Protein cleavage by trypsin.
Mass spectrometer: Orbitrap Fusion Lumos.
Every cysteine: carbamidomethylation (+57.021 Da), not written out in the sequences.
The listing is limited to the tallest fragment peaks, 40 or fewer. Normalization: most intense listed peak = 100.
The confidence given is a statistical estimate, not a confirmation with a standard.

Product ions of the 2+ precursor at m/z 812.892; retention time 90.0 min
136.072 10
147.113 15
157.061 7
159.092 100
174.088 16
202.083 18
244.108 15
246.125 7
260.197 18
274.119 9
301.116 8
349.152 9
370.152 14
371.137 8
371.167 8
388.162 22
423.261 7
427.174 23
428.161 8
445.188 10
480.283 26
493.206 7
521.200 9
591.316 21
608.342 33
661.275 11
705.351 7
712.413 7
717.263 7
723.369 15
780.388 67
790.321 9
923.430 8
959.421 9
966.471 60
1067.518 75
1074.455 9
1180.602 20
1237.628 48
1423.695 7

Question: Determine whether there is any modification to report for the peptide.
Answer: None.

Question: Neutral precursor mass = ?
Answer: 1623.769 Da. Working: subtract the proton mass 1.00728 from the m/z, then multiply by 2.

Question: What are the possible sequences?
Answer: NSWGLTWGDQGYIK
Assignment confidence: 99%
Next best: none

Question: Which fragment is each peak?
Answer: 147.113 [y1], 159.092 [imm W], 174.088 [a2], 202.083 [b2], 244.108 [int WG], 246.125 [int SW-CO], 260.197 [y2], 274.119 [int SW], 301.116 [int GDQ], 349.152 [int QGY], 370.152 [b3-H2O], 371.137 [b3-NH3], 388.162 [b3], 423.261 [y3], 427.174 [b4-H2O], 428.161 [b4-NH3], 445.188 [b4], 480.283 [y4], 591.316 [y5-NH3], 608.342 [y5], 705.351 [y6-H2O], 723.369 [y6], 780.388 [y7], 966.471 [y8], 1067.518 [y9], 1180.602 [y10], 1237.628 [y11], 1423.695 [y12]

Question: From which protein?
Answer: Peptidase C1A papain C-terminal domain-containing protein (g.39056, A0A1B6FI67, Cuerna arida), residues 89 to 102.

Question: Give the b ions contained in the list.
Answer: b2, b3 and b4.